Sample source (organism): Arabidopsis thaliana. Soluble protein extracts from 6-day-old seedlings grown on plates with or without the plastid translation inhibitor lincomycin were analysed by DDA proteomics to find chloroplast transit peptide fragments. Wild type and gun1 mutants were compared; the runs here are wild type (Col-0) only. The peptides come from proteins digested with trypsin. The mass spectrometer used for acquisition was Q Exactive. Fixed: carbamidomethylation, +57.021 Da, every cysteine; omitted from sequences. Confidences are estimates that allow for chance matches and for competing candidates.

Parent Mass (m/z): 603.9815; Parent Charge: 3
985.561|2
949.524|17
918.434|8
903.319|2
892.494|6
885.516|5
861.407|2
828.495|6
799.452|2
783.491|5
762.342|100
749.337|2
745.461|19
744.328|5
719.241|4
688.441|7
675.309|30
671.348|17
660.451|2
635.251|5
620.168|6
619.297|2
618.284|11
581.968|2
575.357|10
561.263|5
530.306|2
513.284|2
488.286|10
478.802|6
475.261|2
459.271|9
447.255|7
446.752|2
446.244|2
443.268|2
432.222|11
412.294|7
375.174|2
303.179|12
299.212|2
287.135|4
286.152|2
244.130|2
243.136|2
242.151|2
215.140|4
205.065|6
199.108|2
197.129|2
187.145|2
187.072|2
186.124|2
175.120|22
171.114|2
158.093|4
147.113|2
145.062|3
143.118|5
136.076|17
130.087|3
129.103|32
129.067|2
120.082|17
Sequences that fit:
1) KGLLYLGM(ox)GVSGGEEGAR | 99%
Calculated monoisotopic mass: 1808.9091 Da
Precursor mass error: +7.5 ppm
Explained intensity: 68%
Cleavages seen: 15 of 17
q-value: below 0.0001
Precursor neutral mass: 1808.923 Da
Order taken from the database: K1-G2, G16-A17
Matched peaks: int GA 129.07, Y immonium 136.08, int GL-CO 143.12, int SG 145.06, y1-NH3 158.09, int GL 171.11, y1 175.12, b2 186.12, int GE 187.07, int GM(ox) 205.07, int GVS 244.13, y3-NH3 286.15, b3 299.21, y3 303.18, int LGM(ox)G 375.17, b4 412.29, y4 432.22, b8 2+ 446.75, b9 2+ 475.26, y5 561.26, b5 575.36, y6 618.28, a6 660.45, y7 675.31, b6 688.44, y8-H2O 744.33, b7 745.46, y8 762.34, b8-CH4SO 828.50, y9 861.41, b9-CH4SO 885.52, b8 892.49, y10 918.43, b9 949.52